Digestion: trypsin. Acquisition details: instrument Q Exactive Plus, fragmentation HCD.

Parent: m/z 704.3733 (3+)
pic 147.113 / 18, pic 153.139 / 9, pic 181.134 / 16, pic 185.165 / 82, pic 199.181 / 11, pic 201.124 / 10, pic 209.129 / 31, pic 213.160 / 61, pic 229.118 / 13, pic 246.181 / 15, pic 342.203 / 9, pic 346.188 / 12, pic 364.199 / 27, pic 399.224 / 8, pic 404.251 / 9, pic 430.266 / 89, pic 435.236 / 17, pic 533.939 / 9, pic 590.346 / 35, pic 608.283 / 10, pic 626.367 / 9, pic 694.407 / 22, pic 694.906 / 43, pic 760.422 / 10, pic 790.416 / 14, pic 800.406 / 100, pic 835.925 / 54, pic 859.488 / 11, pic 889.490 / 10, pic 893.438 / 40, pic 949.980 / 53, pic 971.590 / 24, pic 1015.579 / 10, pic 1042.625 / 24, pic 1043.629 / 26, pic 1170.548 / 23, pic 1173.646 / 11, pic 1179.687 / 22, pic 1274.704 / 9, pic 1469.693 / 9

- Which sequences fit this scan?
  1) VLLDAPC[Nethylmaleimide]TGTGVVSKDPSVK - 99%

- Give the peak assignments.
  147.113 → y1
185.165 → a2
201.124 → int(LD-CO)
213.160 → b2
229.118 → int(LD)
246.181 → y2
342.203 → int(LLD)
430.266 → y4
760.422 → y7
800.406 → y15++
835.925 → y16++
859.488 → y8
893.438 → y17++
949.980 → y18++
1015.579 → y10
1173.646 → y12
1274.704 → y13

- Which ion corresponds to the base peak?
  The peak at m/z 800.406 belongs to y15++, i.e. the last 15 residues (PCTGTGVVSKDPSVK), charge 2+.